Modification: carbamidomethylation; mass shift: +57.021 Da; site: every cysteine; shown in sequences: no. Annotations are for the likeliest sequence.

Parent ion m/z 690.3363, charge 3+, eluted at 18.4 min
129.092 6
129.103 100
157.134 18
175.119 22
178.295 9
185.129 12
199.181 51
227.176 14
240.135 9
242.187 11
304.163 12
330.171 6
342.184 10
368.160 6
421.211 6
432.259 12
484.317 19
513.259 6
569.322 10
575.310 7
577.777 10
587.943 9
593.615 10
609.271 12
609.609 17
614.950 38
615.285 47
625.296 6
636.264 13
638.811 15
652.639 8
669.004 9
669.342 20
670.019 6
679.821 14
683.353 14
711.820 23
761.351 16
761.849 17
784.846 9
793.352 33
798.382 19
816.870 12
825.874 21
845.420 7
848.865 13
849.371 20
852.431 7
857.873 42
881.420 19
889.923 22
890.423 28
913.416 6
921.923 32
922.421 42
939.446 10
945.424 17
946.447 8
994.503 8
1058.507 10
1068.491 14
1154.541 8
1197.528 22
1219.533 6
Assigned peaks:
- y1 +R, 175.119
- y2 +E, 304.163
- y3 +K, 432.259
- y4 +H, 569.322
- y5++ +N, 342.184
- y6 +D, 798.382
- y7 +M[Oxidation], 945.424
- y8 +I, 1058.507
- y11++ +GFC, 711.820
- y12++ +Y, 793.352
- y13++ +E, 857.873
- y14++ +K, 921.923
- y14+++, 614.950
- b2 +LL, 227.176
- b4 +KE, 484.317
- y9-CH4SO, 1154.541
- y11-CH4SO++, 679.821
- y12-CH4SO++, 761.351
- y12-NH3++, 784.846
- y13-CH4SO++, 825.874
- y13-H2O++, 848.865
- y14-CH4SO++, 889.923
- y14-NH3++, 913.416
- b15-NH3++, 939.446
- a2, 199.181
- precursor-CH4SO+++, 669.004
- internal YGF, 368.160
- internal KEY, 421.211
- y14+++ isotope, 615.285
- precursor-CH4SO+++ isotope, 669.342
- y12-CH4SO++ isotope, 761.849
- y13-H2O++ isotope, 849.371
- y14-CH4SO++ isotope, 890.423
- y14++ isotope, 922.421
Proposed peptide: LLKEYGFCIM[Oxidation]DNHKER, probability 99%
Formula: C90H141N25O27S2
Monoisotopic mass: 2067.9870 Da
Explained intensity: 62%
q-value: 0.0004
Taxon: Homo sapiens

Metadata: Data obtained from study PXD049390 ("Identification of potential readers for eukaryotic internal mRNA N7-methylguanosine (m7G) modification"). The sample material stems from Homo sapiens. Experimental condition: strain: HepG2; material: cell lysate; extract: biotinylated RNA probe streptavidin pull-down; fraction: gel band 03. Proteolysis was carried out with trypsin. Instrument of acquisition: Orbitrap Fusion Lumos.